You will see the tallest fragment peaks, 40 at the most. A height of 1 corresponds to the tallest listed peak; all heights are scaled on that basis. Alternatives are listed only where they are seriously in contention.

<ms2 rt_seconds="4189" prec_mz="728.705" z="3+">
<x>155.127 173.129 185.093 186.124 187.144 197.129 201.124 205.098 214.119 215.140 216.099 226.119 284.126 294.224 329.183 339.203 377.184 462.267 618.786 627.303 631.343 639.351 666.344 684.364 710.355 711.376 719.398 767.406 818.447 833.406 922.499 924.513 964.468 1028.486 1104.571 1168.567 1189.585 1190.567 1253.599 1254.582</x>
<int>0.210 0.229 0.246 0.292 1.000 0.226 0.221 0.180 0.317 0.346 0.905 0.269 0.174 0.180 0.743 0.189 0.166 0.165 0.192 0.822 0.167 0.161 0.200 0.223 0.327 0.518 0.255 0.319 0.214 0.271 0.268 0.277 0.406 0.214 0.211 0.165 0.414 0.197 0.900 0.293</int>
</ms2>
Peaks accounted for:
m/z 294.224: y2 +LR[+6.0201]
m/z 767.406: y6
m/z 1028.486: y8 +NM[+15.9949]
m/z 1253.599: y10 +PQ
m/z 627.303: y10++
m/z 216.099: b2 +TN
m/z 329.183: b3 +L
m/z 818.447: b7
m/z 618.786: y10-NH3++
m/z 339.203: internal-LPQ
m/z 377.184: internal-VNY
Candidate peptides: {"TNLIVNYLPQNM[+15.9949]TQDELR[+6.0201]": "high"}
Chemical formula: C87[13C]6H152N26O32S | Theoretical neutral mass: 2183.0988 Da | Bonds covered: 7 of 17 | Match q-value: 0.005 | Neutral mass: 2183.093 Da | Order taken from the database: T1-N2, I4-Y7, P9-Q10, N11-M12, T13-E16, L17-R18

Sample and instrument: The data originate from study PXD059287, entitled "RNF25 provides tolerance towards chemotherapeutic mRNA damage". The material is from Homo sapiens. The sample: strain: HAP1; material: cells; dose: 5 µM; time: 4 hours; extract: diGly (ubiquitin remnant) peptide enrichment. The sample was digested using trypsin. Measured on Q Exactive Plus (HCD).